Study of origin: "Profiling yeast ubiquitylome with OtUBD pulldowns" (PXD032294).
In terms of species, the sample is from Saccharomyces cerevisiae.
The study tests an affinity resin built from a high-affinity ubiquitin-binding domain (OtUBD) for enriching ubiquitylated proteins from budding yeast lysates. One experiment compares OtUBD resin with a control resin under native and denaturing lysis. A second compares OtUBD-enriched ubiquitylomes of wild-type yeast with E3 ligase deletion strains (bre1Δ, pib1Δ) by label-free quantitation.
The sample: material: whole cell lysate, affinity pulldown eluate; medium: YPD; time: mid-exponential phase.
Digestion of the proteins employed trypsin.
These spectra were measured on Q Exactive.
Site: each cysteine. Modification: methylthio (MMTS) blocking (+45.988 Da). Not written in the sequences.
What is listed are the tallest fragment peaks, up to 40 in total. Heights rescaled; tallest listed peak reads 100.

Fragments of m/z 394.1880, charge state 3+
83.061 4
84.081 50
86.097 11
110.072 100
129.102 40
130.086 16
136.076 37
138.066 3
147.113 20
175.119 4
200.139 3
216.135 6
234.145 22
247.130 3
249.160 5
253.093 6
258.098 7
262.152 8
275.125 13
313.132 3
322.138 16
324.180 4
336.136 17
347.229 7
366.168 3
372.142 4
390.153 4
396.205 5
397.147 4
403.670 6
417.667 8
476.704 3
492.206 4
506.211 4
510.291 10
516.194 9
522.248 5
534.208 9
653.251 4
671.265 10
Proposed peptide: HHDGSHYLSK (prob. 99%)
Theoretical neutral mass: 1179.5421 Da | Error: +0.0 ppm | Cleavages seen: 8 of 9 | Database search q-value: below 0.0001 | From protein: Low-affinity glucose transporter HXT1 (HXT1, P32465) | Location: 103-112
Fragment assignments: immonium H at 110.07 | immonium K-NH3 at 84.08 | y1-H2O at 129.10 | immonium Y at 136.08 | y2 at 234.15 | y1 at 147.11 | b6++ at 336.14 | y1-NH3 at 130.09 | b2 at 275.13 | immonium L/I at 86.10 | y4 at 510.29 | b6 at 671.27 | b5 at 534.21 | b5-H2O at 516.19 | b7++ at 417.67 | y3 at 347.23 | internal HD at 253.09 | y2-H2O at 216.14 | y9++ at 522.25 | y7++ at 396.21 | internal HDGS at 397.15 | y5++ at 324.18 | b6-H2O at 653.25 | b3 at 390.15 | b3-H2O at 372.14 | a5 at 506.21 | b2++ at 138.07 | a2 at 247.13